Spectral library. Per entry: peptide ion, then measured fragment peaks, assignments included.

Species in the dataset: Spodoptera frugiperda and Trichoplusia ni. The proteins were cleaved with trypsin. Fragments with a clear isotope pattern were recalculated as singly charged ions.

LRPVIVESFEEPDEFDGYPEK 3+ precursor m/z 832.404
<pre>
(110.072,7%)
(113.071,7%)
(120.081,88%) Imm-F
(129.102,25%) y1-H2O
(130.087,15%) y1-NH3
(136.076,100%) Imm-Y
(147.113,33%) y1
(161.075,7%)
(169.134,11%) internal PV-CO
(174.067,13%)
(175.119,15%) b3-H2O^2+
(185.092,7%) internal PD-CO
(187.144,13%)
(197.129,27%) internal PV
(199.071,8%)
(199.108,10%) internal EP-CO
(199.181,10%)
(201.124,10%) internal VE-CO
(207.113,14%) internal SF-CO
(213.087,23%) internal PD
(215.139,66%)
(225.123,9%)
(226.082,6%)
(226.154,7%)
(227.102,18%) internal EP
(227.176,8%)
(228.133,12%)
(229.118,14%) internal VE
(230.078,13%)
(235.107,8%) internal SF
(237.123,9%)
(241.082,8%) internal EE-H2O
(243.134,23%)
(244.094,15%)
(244.166,60%)
(245.076,10%) internal DE
(247.108,14%)
(253.166,15%) b2-NH3
(259.092,12%) internal EE
(277.117,18%) internal FE
(278.152,12%)
(298.137,9%)
(317.088,17%)
(319.198,8%)
(342.129,18%) internal EPD
(343.165,9%)
(346.140,6%)
(358.133,8%)
(360.191,14%)
(373.208,87%) y3
(388.194,13%)
(406.158,6%) internal FEE
(438.769,8%) b8-H2O^2+
(441.219,7%)
(456.244,32%)
(466.314,6%) b4
(471.224,23%)
(474.244,11%)
(486.198,7%)
(489.238,8%)
(515.189,18%)
(551.403,6%) a5
(565.257,17%)
(579.398,29%) b5
(586.220,6%)
(593.293,25%) y5
(604.216,11%)
(635.277,8%)
(650.470,6%) a6
(678.465,29%) b6
(680.281,11%)
(708.318,13%) y6
(779.509,7%) a7
(795.308,8%)
(796.312,20%)
(807.509,32%) b7
(824.302,8%)
(830.388,19%)
(855.386,14%) y7
(866.535,6%)
(876.530,33%) b8-H2O
(894.540,37%) b8
(910.332,18%)
(971.475,9%)
(977.466,6%)
(984.423,12%) y8
(1013.611,16%) a9
(1039.376,41%)
(1041.603,17%) b9
(1099.458,13%) y9
(1124.520,7%)
(1138.445,34%)
(1142.665,11%)
(1170.656,22%) b10
(1196.509,66%) y10
(1271.703,16%) a11
(1299.697,28%) b11
(1301.464,6%)
(1325.551,6%) y11
(1415.542,8%)
</pre>
How sure: probable, 95%